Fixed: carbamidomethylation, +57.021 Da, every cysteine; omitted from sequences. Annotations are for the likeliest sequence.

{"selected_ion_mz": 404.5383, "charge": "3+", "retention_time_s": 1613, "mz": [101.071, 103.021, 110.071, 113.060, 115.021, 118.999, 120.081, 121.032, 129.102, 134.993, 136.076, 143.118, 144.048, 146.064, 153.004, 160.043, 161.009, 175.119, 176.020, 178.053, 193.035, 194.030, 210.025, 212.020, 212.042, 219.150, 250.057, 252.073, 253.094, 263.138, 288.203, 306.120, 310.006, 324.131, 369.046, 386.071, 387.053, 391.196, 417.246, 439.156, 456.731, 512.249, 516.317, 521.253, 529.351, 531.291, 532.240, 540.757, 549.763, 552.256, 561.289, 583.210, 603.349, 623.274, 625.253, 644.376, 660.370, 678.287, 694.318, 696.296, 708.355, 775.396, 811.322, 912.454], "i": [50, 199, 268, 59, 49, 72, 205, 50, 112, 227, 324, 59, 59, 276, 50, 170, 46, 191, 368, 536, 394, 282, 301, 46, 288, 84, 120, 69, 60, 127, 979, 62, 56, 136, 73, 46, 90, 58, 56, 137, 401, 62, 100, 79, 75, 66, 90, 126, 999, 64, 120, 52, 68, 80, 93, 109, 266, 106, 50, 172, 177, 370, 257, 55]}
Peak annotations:
175.119 → y1
288.203 → y2
516.317 → y4
603.349 → y5
660.370 → y6
775.396 → y7
912.454 → y8
456.731 → y8++
521.253 → y9++
549.763 → y10++
696.296 → b7
512.249 → y9-H2O++
540.757 → y10-H2O++
678.287 → b7-H2O
143.118 → a2
306.120 → internal GEH-H2O
324.131 → internal GEH
439.156 → internal GEHD
110.071 → imm. H
Candidate peptides:
- LGEHDGSLDLR (prob. 99%)
Modified residues: none
Formula: C50H82N16O19
Calculated monoisotopic mass: 1210.5942 Da
Precursor error: -0.9 ppm
Explained intensity: 43%
Cleavages seen: 9 of 10
Protein match: Transmembrane channel-like protein 5 (TMC5, Q6UXY8)
Residues: 984-994
Taxon: Homo sapiens
Peptide ends: one end was not made by the enzyme
Order not shown by the fragments: L8-D9

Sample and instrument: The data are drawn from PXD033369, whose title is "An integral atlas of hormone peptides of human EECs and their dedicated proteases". Material from Homo sapiens was analysed. Experimental condition: genotype: PCSK1 and PCSK2 double knockout. Proteins were cut into peptides with trypsin. Data acquired on Orbitrap Exploris 480.